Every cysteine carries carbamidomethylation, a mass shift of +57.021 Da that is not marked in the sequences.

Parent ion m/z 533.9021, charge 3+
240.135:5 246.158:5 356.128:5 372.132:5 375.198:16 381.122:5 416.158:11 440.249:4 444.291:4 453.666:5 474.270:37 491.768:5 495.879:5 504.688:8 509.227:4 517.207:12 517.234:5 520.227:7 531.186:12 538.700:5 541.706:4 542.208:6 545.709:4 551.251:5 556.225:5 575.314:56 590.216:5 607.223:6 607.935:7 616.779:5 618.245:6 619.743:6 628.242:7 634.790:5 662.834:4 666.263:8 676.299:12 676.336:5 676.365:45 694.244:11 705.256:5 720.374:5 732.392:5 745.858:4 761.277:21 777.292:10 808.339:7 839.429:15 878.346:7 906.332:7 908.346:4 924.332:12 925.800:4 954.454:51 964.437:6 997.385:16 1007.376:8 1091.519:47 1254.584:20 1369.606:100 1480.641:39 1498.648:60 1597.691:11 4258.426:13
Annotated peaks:
246.158 → y(2) +AR
375.198 → y(3) +E
676.365 → y(6) +STI
839.429 → y(7) +Y
954.454 → y(8) +D
1091.519 → y(9) +H
1254.584 → y(10) +Y
1369.606 → y(11) +D
1498.648 → y(12) +E
761.277 → b(6)
924.332 → b(7) +Y
676.299 → y(11)-H2O^2
1480.641 → y(12)-H2O
628.242 → b(5)-H2O
372.132 → b(6)-H2O^2
906.332 → b(7)-H2O
453.666 → b(7)-H2O^2
416.158 → int DYH
531.186 → int DYHD
Best hit: TEDYHDYSTIEAR (65%) or TEDYHDYTSIEAR (35%)
The peaks leave doubt about the order of one residue pair.
Precursor neutral mass: 1598.684 Da

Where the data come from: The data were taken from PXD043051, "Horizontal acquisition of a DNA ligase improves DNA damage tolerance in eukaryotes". The sample was obtained from Adineta vaga. The protein sample was treated with trypsin for digestion. Spectra from timsTOF Pro.